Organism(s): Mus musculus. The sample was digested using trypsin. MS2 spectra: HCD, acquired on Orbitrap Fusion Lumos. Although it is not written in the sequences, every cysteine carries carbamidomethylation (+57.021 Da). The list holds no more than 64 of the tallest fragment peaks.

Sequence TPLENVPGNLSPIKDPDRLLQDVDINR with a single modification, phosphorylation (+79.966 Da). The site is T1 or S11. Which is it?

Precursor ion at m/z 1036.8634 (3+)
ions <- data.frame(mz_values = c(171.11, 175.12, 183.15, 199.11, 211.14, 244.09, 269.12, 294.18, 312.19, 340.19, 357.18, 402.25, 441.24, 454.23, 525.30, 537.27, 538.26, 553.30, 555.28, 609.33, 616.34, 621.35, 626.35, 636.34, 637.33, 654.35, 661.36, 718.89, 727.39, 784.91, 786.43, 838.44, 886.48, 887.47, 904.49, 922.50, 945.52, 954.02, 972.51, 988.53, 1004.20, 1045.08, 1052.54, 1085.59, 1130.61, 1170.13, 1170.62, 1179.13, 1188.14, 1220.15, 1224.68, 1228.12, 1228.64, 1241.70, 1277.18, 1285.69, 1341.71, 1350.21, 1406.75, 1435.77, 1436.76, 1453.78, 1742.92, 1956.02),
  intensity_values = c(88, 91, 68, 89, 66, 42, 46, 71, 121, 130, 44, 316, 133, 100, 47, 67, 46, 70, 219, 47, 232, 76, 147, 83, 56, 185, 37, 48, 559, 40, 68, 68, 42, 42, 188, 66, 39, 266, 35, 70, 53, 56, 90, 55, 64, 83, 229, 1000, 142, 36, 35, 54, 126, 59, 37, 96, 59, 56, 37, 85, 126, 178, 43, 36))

The position is S11, as in TPLENVPGNLS[+79.9663]PIKDPDRLLQDVDINR. Placement on S11 fits b(4)+ at 441.24, b(5)+ at 555.28 and b(6)+ at 654.35; placement on T1 does not.

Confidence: near certain
Labelled peaks:
| m/z | ion |
|---|---|
| 171.11 | a(2)+ |
| 175.12 | y(1)+ |
| 183.15 | internal PL-CO |
| 199.11 | b(2)+ |
| 211.14 | internal PL |
| 244.09 | internal EN |
| 269.12 | internal PGN |
| 294.18 | b(3)-H2O+ |
| 312.19 | b(3)+ |
| 340.19 | internal PLE |
| 357.18 | internal LEN |
| 402.25 | y(3)+ |
| 441.24 | b(4)+ |
| 454.23 | internal PLEN |
| 537.27 | b(5)-H2O+ |
| 538.26 | b(5)-NH3+ |
| 553.30 | internal PLENV |
| 555.28 | b(5)+ |
| 616.34 | y(5)+ |
| 621.35 | y(10)++ |
| 626.35 | a(6)+ |
| 636.34 | b(6)-H2O+ |
| 654.35 | b(6)+ |
| 718.89 | y(12)-NH3++ |
| 727.39 | y(12)++ |
| 784.91 | y(13)++ |
| 945.52 | y(16)-NH3++ |
| 954.02 | y(16)++ |
| 972.51 | y(8)+ |
| 988.53 | y(17)-H3PO4++ |
| 1004.20 | prec-H3PO4+++ |
| 1045.08 | y(18)-H3PO4++ |
| 1085.59 | y(9)+ |
| 1130.61 | y(20)-H3PO4++ |
| 1179.13 | y(21)-H3PO4++ |
| 1224.68 | y(10)-NH3+ |
| 1228.12 | y(21)++ |
| 1241.70 | y(10)+ |
| 1285.69 | y(23)-H3PO4++ |
| 1350.21 | y(24)-H3PO4++ |
| 1406.75 | y(25)-H3PO4++ |
| 1435.77 | y(12)-H2O+ |
| 1436.76 | y(12)-NH3+ |
| 1453.78 | y(12)+ |